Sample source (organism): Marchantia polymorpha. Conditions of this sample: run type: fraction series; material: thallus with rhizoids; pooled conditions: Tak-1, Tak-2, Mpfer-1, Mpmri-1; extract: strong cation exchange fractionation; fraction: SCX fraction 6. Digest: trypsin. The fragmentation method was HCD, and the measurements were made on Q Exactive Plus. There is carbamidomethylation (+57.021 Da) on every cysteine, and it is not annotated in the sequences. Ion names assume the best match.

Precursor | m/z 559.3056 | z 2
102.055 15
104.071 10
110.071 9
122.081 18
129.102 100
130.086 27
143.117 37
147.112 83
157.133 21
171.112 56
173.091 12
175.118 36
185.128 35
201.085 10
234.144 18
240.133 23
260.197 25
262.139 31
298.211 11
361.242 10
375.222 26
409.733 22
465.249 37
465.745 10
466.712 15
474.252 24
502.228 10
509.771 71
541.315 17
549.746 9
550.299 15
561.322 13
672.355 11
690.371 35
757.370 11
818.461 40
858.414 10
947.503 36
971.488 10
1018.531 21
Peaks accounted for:
  147.112 y1 +K
  260.197 y2 +L
  361.242 y3 +T
  561.322 y5 +AE
  690.371 y6 +E
  818.461 y7 +K
  409.733 y7^2
  947.503 y8 +E
  474.252 y8^2
  1018.531 y9 +A
  509.771 y9^2
  171.112 b2 +VA
  757.370 b7
  858.414 b8 +T
  971.488 b9 +L
  129.102 y1-H2O
  130.086 y1-NH3
  672.355 y6-H2O
  465.249 y8-H2O^2
  465.745 y8-NH3^2
  143.117 a2
  550.299 parent-H2O^2
  173.091 int(AE-CO)
  201.085 int(AE)
  102.055 Imm-E
Match: VAEKEAETLK (very likely, 90%)
Formula: C48H84N12O18; Explained intensity: 72%; Bonds covered: 8 of 9; Neutral mass: 1116.597 Da; Order taken from the database: A6-E7